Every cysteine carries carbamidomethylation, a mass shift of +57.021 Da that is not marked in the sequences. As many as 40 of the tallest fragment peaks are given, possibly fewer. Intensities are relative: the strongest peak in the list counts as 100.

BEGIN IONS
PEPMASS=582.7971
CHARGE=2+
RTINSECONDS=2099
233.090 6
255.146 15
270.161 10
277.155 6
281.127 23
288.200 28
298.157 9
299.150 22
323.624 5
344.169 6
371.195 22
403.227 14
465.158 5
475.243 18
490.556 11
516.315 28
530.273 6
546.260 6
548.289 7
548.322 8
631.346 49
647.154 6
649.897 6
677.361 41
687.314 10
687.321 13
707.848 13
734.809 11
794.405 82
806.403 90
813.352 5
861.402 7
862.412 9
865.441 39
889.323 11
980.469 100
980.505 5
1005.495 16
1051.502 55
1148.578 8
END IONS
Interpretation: LADAYDLDLR [firm, 99%]
Chemical formula: C51H81N13O18; Calculated monoisotopic mass: 1163.5823 Da; Mass error: -2.2 ppm; Matched intensity: 50%; Bonds covered: 8 of 9; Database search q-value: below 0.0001; From protein: MerR-family transcriptional regulator (CCNA_01840, A0A0H3C8X6); Taxon: Caulobacter vibrioides; Measured neutral mass: 1163.580 Da
Fragment assignments: 980.469 (y8), 794.405 (y6), 1051.502 (y9), 631.346 (y5), 865.441 (y7), 516.315 (y4), 288.200 (y2), 371.195 (b4), 403.227 (y3)

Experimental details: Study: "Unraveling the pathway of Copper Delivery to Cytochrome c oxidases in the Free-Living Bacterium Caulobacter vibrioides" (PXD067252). In terms of species, the sample is from Caulobacter vibrioides NA1000. Recorded for this sample: strain: NA1000; material: whole cells. Protease used: trypsin. Which instrument? timsTOF Pro.